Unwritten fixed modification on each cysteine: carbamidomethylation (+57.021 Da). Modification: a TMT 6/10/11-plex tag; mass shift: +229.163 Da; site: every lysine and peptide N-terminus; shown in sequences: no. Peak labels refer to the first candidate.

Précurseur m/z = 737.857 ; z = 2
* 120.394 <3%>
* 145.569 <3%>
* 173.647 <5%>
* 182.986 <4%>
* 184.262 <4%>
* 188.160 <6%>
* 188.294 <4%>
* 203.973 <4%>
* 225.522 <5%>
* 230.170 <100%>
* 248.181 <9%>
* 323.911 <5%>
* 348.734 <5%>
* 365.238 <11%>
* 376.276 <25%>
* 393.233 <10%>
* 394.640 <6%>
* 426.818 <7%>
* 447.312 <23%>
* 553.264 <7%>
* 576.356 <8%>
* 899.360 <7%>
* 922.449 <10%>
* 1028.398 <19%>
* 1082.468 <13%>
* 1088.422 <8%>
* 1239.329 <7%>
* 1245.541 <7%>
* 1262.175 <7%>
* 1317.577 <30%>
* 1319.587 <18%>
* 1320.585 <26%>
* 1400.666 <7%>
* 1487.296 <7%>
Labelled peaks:
- whole tag, 230.170
- y1, 376.276
- y2, 447.312
- b6, 1028.398
- a1, 365.238
- y6, 922.449
- b1, 393.233
- y3, 576.356
- b2, 553.264
- b5, 899.360
Assignment: YCADCEAK, 99%
Modified residues: only the fixed ones | Molecular formula: C56[13C]8H101N13[15N]2O20S2 | Share of listed intensity explained: 52% | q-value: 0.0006 | Source protein: Stromal membrane-associated protein 1 (SMAP1, Q8IYB5) | Species: Homo sapiens

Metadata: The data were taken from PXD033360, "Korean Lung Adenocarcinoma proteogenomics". The sample was sourced from Homo sapiens. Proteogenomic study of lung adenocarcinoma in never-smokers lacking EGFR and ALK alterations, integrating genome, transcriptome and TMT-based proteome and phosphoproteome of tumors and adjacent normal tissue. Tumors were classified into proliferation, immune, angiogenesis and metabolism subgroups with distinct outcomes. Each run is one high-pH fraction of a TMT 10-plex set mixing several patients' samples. Sample details: material: lung tissue; clinical group: never-smoker lung adenocarcinoma without EGFR or ALK alteration; extract: tryptic peptides, high-pH reversed-phase fraction, global proteome; fraction: 5. Digestion: trypsin. Instrument and fragmentation method: Q Exactive, HCD.